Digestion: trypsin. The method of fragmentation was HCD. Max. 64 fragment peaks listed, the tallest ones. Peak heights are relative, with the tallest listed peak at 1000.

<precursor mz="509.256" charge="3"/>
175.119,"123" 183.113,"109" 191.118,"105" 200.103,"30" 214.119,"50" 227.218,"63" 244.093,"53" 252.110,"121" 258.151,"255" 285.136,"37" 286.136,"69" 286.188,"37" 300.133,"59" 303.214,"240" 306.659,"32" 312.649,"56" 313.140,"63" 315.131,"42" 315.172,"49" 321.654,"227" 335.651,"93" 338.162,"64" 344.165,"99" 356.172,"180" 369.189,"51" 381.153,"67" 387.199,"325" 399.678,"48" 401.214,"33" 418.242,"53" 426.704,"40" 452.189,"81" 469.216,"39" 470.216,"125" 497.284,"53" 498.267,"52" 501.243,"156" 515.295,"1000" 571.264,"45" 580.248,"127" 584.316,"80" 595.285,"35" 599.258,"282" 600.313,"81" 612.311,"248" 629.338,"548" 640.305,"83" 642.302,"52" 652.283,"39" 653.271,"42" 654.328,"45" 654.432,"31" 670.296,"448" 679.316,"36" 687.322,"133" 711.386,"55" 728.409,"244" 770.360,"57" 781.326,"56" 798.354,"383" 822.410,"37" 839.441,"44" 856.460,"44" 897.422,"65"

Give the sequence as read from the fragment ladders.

Precursor neutral mass is 1524.746 Da (m/z 509.256, charge state 3+).

y series read C-terminus first; origin at water plus a proton (19.018):
y2 303.214: +284.196 = a gap that could be K + R
y3 418.242: +115.028 = D
y4 515.295: +97.053 = P
y5 629.338: +114.043 = N
y6 728.409: +99.071 = V
y7 856.460: +128.051 = Q
The gap from the last y ion to the whole peptide (MH+) is 669.29, which corresponds to a stretch that the mass alone does not identify

Starting from a proton (1.007), the b series reads from the N-terminus:
b(n) 356.172: +355.165 = a stretch that the mass alone does not identify
b(n) 470.216: +114.044 = N
b(n) 599.258: +129.042 = E
b(n) 670.296: +71.038 = A
b(n) 798.354: +128.058 = Q
b(n) 897.422: +99.068 = V

From these steps alone: [gap 355.165]NEAQVNPD[gap 284.196].

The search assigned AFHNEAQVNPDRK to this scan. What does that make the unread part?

355.165 Da is AFH, whose residues add up to 355.164.
284.196 Da is RK, whose residues add up to 284.196.
Peptide mass: 1524.743 Da (calculated).

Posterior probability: 99%
What each peak is:
y2 303.21
y3 418.24
y4 515.30
y4^2 258.15
y5 629.34
y5^2 315.17
y6 728.41
y7 856.46
y11^2 654.33
b3 356.17
b4 470.22
b5 599.26
b5^2 300.13
b6 670.30
b6^2 335.65
b7 798.35
b7^2 399.68
b8 897.42
y2-17 286.19
y3-17 401.21
y4-18 497.28
y4-17 498.27
y5-17 612.31
y5-17^2 306.66
y6-17 711.39
y7-17 839.44
b3-18 338.16
b6-18 652.28
b6-17 653.27
b7-17 781.33
a2 191.12
a5 571.26
a6 642.30
a7 770.36
internal AQ 200.10
internal VN 214.12
internal NE 244.09
internal HN 252.11
internal FH 285.14
internal NEA 315.13
internal PDR 369.19
internal HNE 381.15
internal HNEA 452.19